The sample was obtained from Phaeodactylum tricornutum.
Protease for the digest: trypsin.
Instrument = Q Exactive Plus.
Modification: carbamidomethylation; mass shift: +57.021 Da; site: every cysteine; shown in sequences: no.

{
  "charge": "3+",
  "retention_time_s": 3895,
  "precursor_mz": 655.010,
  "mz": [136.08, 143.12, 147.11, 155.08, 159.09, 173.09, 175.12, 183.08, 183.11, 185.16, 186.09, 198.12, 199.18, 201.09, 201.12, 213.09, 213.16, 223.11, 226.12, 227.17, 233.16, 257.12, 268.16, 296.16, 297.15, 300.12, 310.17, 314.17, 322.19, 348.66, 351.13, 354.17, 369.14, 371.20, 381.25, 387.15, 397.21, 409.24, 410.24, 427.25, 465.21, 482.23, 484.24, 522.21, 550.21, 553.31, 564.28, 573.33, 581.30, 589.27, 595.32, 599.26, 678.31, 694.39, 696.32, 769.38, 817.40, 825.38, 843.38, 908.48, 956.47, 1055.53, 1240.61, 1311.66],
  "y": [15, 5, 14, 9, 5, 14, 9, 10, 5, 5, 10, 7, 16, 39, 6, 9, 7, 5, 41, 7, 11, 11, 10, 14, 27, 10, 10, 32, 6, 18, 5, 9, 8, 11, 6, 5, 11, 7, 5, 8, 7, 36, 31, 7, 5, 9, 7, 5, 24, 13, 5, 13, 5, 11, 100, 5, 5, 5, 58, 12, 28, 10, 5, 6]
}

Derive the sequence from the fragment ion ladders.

The precursor at m/z 655.010 with charge 3+ has a neutral mass of 1962.008 Da.

The y ladder begins at 19.018 (water plus a proton) and is read from the C-terminus:
y1 147.11: +128.09 = K
y2 310.17: +163.06 = Y
y3 397.21: +87.04 = S
y4 484.24: +87.03 = S
y5 599.26: +115.02 = D
y6 696.32: +97.06 = P
y7 843.38: +147.06 = F
y8 956.47: +113.09 = L/I
y9 1055.53: +99.06 = V
y11 1240.61: +185.08 = possibly A + N, or G + Q (order not shown)
y12 1311.66: +71.05 = A
Subtract the last y ion from the whole peptide (MH+): 651.36 = residues left unassigned

b ladder from the N-terminus, baseline proton = 1.007:
b2 201.09: +200.08 = possibly A + E (order not shown)
b3 314.17: +113.08 = L/I
b4 427.25: +113.08 = L/I
b(n) 908.48: +481.23 = residues left unassigned

Between the cleavages of b 427.25 and y 1311.66, by the precursor mass: 225.11 = possibly P + Q (order not shown)

That gives {200.08}LL{225.11}A{185.08}VLFPDSSYK; these steps do not settle the rest. Leu and Ile weigh the same, so both are written L.

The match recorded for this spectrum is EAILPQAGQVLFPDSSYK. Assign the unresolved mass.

The gap of 200.08 is EA, calculated 200.080.
The gap of 225.11 is PQ, calculated 225.111.
The gap of 185.08 is GQ, calculated 185.080.
The whole peptide comes to 1962.010 Da, against 1962.008 measured.

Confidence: 0.99
Explained peaks:
147.11 y1
310.17 y2
397.21 y3
484.24 y4
599.26 y5
696.32 y6
348.66 y6^2
843.38 y7
956.47 y8
1055.53 y9
1240.61 y11
1311.66 y12
201.09 b2
314.17 b3
427.25 b4
908.48 b9
678.31 y6-H2O
825.38 y7-H2O
183.08 b2-H2O
296.16 b3-H2O
409.24 b4-H2O
173.09 a2
185.16 internal VL-CO
186.09 internal GQ
198.12 internal PQ-CO
199.18 internal IL-CO
213.09 internal PD
213.16 internal VL
226.12 internal PQ
227.17 internal IL
257.12 internal QAG
297.15 internal PQA
300.12 internal PDS
354.17 internal PQAG
387.15 internal PDSS
482.23 internal PQAGQ
550.21 internal PDSSY
581.30 internal PQAGQV
136.08 imm Y